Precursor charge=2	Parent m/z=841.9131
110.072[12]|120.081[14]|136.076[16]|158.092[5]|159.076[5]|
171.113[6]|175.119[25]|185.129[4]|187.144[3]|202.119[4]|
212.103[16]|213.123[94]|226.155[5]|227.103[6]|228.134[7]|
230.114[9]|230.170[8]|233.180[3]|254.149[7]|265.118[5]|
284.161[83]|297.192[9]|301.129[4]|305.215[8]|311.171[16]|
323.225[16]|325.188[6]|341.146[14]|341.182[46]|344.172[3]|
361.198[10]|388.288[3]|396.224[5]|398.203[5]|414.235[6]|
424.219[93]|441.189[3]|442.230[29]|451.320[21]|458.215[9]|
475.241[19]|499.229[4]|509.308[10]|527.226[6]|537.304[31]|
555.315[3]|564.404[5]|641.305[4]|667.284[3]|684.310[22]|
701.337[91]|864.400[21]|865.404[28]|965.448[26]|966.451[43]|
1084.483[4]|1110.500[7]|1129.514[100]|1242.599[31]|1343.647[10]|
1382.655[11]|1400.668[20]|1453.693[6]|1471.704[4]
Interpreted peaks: 175.119: y1; 361.198: y2; 475.241: y3; 701.337: y5; 864.400: y6; 965.448: y7; 213.123: b2; 284.161: b3; 341.182: b4; 442.230: b5; 555.315: b6; 158.092: y1-NH3; 344.172: y2-NH3; 458.215: y3-NH3; 684.310: y5-NH3; 1110.500: y8-H2O; 424.219: b5-H2O; 537.304: b6-H2O; 185.129: a2; 414.235: a5; 159.076: internal-GT; 171.113: internal-VA; 212.103: internal-AGT-H2O; 227.103: internal-PE; 228.134: internal-VAG; 230.114: internal-AGT; 265.118: internal-YT; 301.129: internal-NW; 341.146: internal-PEN; 527.226: internal-PENW; 136.076: imm. Y
Best candidate: [Acetyl]-AVAGTLYTYPENWR (0.99)
Calculated mass: 1681.8100 Da
Precursor mass error: +1.0 ppm
Protein match: Elongation factor 1-gamma isoform X1 (EEF1G, A0A9F2R988)
Organism: Python bivittatus
Stretches of unproven order: A1-V2, P10-E11

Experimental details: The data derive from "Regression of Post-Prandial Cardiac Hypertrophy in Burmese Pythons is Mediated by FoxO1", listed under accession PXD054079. The sample was obtained from Python bivittatus. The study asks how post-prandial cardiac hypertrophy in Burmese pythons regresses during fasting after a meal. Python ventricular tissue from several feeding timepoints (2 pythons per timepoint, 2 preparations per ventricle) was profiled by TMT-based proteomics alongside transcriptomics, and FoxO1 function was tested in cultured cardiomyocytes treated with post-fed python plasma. The sample: material: heart ventricle tissue; mixed: pooled feeding timepoints (TMT multiplex). Peptides were produced with trypsin as the protease. Run on Q Exactive HF-X. These are deconvoluted peaks, so an ion of higher charge, the precursor included, can appear at its 1+ m/z.